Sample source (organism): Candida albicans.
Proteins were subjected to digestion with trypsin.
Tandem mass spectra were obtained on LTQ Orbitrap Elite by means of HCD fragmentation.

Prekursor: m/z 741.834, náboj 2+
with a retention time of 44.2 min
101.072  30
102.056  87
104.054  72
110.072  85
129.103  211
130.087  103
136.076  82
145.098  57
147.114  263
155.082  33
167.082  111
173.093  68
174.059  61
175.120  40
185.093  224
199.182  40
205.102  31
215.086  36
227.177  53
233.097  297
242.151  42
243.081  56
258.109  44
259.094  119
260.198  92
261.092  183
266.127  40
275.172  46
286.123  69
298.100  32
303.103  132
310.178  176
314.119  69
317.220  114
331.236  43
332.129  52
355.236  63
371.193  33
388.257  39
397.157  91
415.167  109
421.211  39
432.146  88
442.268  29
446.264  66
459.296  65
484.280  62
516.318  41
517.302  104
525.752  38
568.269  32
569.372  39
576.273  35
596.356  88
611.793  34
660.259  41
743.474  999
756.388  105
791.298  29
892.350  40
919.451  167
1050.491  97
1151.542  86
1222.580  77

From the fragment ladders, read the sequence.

The precursor ion (m/z 741.834, charge 2+) has a neutral mass of 1481.653 Da.

y ions, from the C-terminus, starting at water plus a proton (19.018):
y1 147.114: +128.096 = K
y2 260.198: +113.084 = L/I
y3 331.236: +71.038 = A
y4 459.296: +128.060 = Q
y5 596.356: +137.060 = H
y6 756.388: +160.032 = C(+57.02)
y7 919.451: +163.063 = Y
y8 1050.491: +131.040 = M
y9 1151.542: +101.051 = T
y10 1222.580: +71.038 = A
Mass difference, last y ion to MH+: 260.08 = perhaps E + M (order unknown)

b series from the N-terminal end, starting value H+ (1.007):
b2 261.092: +260.085 = perhaps E + M (order unknown)
b3 332.129: +71.037 = A

Partial sequence: [260.085 Da]ATMYC(cam)HQALK. L stands for leucine or isoleucine, which have the same mass.

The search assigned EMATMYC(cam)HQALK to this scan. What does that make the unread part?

EM weighs 260.083, for the gap of 260.085.
Total: 1481.647 Da calculated, 1481.653 Da from the precursor.

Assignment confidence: very high, 99%
Labelled peaks:
* 101.072 = imm. Q
* 102.056 = a1
* 104.054 = imm. M
* 110.072 = imm. H
* 129.103 = y1-H2O
* 130.087 = y1-NH3
* 136.076 = imm. Y
* 145.098 = int(AT-CO)
* 147.114 = y1
* 155.082 = int(AT-H2O)
* 173.093 = int(AT)
* 233.097 = a2
* 243.081 = b2-H2O
* 260.198 = y2
* 261.092 = b2
* 266.127 = int(HQ)
* 298.100 = int(C(cam)H)
* 314.119 = b3-H2O
* 331.236 = y3
* 332.129 = b3
* 415.167 = b4-H2O
* 442.268 = y4-NH3
* 459.296 = y4
* 525.752 = y8++
* 576.273 = y9++
* 596.356 = y5
* 611.793 = y10++
* 756.388 = y6
* 919.451 = y7
* 1050.491 = y8
* 1151.542 = y9
* 1222.580 = y10